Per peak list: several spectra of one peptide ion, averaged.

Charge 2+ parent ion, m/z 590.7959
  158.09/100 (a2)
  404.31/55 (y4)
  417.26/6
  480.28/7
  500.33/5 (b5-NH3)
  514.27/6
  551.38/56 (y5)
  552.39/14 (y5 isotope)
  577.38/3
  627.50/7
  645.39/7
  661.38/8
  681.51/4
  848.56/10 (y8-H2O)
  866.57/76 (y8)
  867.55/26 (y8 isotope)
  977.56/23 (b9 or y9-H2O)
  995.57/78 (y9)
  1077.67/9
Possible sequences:
1. NAEDSLFSLGK (very high)
Modified residues: none
Calculated monoisotopic mass: 1179.5772 Da
Bonds covered: 4 of 10

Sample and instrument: organism=Zea mays. Fragmentation = HCD. Expect fragment mass errors of up to 0.5 m/z.